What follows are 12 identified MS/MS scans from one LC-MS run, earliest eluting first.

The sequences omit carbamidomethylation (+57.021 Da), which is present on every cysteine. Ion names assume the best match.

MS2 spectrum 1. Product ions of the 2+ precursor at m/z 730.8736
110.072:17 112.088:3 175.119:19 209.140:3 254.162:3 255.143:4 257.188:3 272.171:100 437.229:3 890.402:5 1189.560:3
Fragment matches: 175.119 y1 +R; 272.171 y2 +P; 437.229 b3 +LWH; 1189.560 b11; 254.162 y2-H2O; 255.143 y2-NH3; 110.072 imm(H); 112.088 imm(R-NH3)
Ranked matches:
* LWHAATHVGTDPR [0.90]

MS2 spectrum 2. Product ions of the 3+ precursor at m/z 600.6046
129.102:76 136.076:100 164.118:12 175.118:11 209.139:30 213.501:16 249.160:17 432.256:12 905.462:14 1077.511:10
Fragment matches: 175.118 y1 +R; 432.256 y4 +GIS; 905.462 y8; 1077.511 y10 +GD; 249.160 a2; 136.076 imm(Y)
Ranked matches:
* IYDDSEGDTDEKGISR [0.90]

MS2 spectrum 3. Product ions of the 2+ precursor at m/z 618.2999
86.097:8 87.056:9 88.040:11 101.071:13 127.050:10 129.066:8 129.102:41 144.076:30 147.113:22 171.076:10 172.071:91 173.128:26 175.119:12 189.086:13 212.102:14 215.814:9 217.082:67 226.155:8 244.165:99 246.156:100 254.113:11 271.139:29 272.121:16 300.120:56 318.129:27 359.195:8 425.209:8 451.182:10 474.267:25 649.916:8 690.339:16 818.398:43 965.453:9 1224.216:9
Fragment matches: 147.113 y1 +K; 244.165 y2 +P; 359.195 y3 +D; 965.453 y9; 172.071 b2 +NG; 271.139 b3 +V; 129.102 y1-H2O; 226.155 y2-H2O; 254.113 b3-NH3; 87.056 a1; 144.076 a2; 272.121 GVD internal; 451.182 YTAD internal; 88.040 imm(D)
Ranked matches:
* NGVDGVYTADPK [0.90]
Apparently also in the isolation window: TDTVQTDLDAR (2+, m/z 617.80): 175.119 y1; 217.082 b2; 246.156 y2; 318.129 b3; 474.267 y4; 690.339 y6; 818.398 y7

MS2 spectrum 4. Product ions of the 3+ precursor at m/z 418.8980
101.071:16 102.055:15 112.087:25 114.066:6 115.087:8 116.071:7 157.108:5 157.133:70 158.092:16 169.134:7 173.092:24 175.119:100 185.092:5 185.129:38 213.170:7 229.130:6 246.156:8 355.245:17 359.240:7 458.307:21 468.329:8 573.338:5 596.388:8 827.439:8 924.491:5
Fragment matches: 175.119 y1 +R; 246.156 y2 +A; 359.240 y3 +L; 458.307 y4 +V; 573.338 y5 +D; 185.129 b2 +LA; 157.108 y1-H2O; 158.092 y1-NH3; 229.130 y2-NH3; 827.439 y7-NH3; 924.491 y8-NH3; 157.133 a2; 102.055 imm(E); 112.087 imm(R-NH3)
Ranked matches:
* LAEPDRDVLAR [0.99]

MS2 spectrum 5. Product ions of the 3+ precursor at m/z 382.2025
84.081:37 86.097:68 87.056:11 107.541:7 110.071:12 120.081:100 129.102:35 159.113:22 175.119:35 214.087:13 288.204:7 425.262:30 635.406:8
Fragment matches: 175.119 y1 +R; 288.204 y2 +I; 425.262 y3 +H; 635.406 y5 +PI; 86.097 imm(L/I); 87.056 imm(N); 110.071 imm(H); 120.081 imm(F)
Ranked matches:
* FM[Oxidation]TNPIHIR [0.99]

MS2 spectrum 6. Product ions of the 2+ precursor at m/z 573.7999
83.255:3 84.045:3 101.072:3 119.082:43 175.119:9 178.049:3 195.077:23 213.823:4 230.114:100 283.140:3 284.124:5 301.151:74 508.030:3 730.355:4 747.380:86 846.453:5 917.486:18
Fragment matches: 175.119 y1 +R; 747.380 y7; 846.453 y8 +V; 917.486 y9 +A; 230.114 b2 +TQ; 301.151 b3 +A; 730.355 y7-NH3; 283.140 b3-H2O; 284.124 b3-NH3; 84.045 imm(Q-NH3); 101.072 imm(Q)
Ranked matches:
* TQAVPSSGPFR [0.90]

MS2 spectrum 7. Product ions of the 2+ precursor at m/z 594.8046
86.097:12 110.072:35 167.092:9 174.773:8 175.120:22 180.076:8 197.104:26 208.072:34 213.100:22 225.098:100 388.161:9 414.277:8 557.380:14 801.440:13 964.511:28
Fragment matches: 175.120 y1 +R; 557.380 y5; 801.440 y7 +ED; 964.511 y8 +Y; 225.098 b2 +SH; 388.161 b3 +Y; 197.104 a2; 86.097 imm(L/I); 110.072 imm(H)
Ranked matches:
* SHYEDVLIGR [0.90]

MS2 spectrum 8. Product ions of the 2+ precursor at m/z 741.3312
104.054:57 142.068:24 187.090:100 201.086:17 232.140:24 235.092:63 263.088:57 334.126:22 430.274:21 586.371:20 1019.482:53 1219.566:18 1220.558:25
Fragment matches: 232.140 y2 +GR; 430.274 y4 +VV; 586.371 y6 +GV; 1019.482 y10; 1219.566 y12 +AE; 263.088 b2 +MM; 334.126 b3 +A; 235.092 a2; 201.086 AE internal; 104.054 imm(M)
Ranked matches:
* MMAETGCDGVVVGR [0.90]

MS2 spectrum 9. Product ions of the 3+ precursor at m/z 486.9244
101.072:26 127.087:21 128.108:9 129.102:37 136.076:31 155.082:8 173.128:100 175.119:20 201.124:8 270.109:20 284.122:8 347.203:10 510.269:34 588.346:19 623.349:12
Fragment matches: 175.119 y1 +R; 347.203 y3 +AT; 510.269 y4 +Y; 623.349 y5 +L; 136.076 imm(Y)
Ranked matches:
* SFKDASTVLYATR [0.90]

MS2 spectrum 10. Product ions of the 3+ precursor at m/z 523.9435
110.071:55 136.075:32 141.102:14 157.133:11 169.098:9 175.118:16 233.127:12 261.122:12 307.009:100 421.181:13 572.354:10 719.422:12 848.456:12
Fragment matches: 175.118 y1 +R; 572.354 y6; 719.422 y7 +F; 848.456 y8 +E; 169.098 b2 +AP; 141.102 a2; 233.127 PY-CO internal; 261.122 PY internal; 421.181 PGHE internal; 110.071 imm(H); 136.075 imm(Y)
Ranked matches:
* APYVPGHEFAGVVAR [0.90]

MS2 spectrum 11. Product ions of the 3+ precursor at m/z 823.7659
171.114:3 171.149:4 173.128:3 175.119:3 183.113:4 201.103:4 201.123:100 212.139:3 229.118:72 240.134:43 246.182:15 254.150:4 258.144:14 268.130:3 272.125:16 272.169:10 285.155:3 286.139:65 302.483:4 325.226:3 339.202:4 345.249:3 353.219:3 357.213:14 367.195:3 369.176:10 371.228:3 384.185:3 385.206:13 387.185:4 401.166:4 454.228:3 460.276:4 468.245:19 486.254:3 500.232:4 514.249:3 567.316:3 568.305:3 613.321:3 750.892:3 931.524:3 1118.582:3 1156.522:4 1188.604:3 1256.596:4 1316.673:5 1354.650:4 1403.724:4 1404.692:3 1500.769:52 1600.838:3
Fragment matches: 246.182 y2 +VK; 345.249 y3 +V; 173.128 y3++; 460.276 y4 +D; 931.524 y8; 1188.604 y11 +AGE; 1316.673 y13 +GA; 1403.724 y14 +S; 1500.769 y15 +P; 750.892 y15++; 229.118 b2 +DL; 286.139 b3 +G; 385.206 b4 +V; 500.232 b5 +D; 613.321 b6 +L; 268.130 b3-H2O; 367.195 b4-H2O; 201.123 a2; 258.144 a3; 357.213 a4; 171.114 LG internal; 272.125 GVD internal; 371.228 LGTV internal; 384.185 PSGAA internal; 387.185 DLGT internal
Ranked matches:
* DLGVDLGTVVPSGAAGEVTRDDVVK [0.99]

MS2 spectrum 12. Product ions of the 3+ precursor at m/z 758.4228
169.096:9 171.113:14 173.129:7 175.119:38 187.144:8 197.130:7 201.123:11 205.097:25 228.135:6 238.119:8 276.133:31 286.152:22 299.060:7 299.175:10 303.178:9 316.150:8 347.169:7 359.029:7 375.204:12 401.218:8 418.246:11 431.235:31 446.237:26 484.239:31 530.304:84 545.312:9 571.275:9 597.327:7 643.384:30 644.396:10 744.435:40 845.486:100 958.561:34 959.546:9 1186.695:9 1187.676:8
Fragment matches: 175.119 y1 +R; 303.178 y2 +Q; 431.235 y3 +Q; 530.304 y4 +V; 643.384 y5 +I; 744.435 y6 +T; 845.486 y7 +T; 958.561 y8 +L; 1186.695 y10 +DL; 171.113 b2 +AV; 375.204 b4 +FG; 446.237 b5 +A; 545.312 b6 +V; 286.152 y2-NH3; 418.246 a5; 169.096 PA internal; 173.129 SL-CO internal; 201.123 SL internal; 205.097 FG internal; 228.135 VQ internal; 276.133 FGA internal; 316.150 SLD internal; 484.239 PASLD internal; 597.327 PASLDL internal
Ranked matches:
* AVFGAVSSPASLDLLTTIVQQR [0.99]

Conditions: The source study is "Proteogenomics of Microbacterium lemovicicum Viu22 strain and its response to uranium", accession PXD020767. The sample was prepared from Microbacterium sp. LEw-1055. Sample conditions: strain: Viu22. The enzyme used for digestion was trypsin. Which instrument? Q Exactive HF.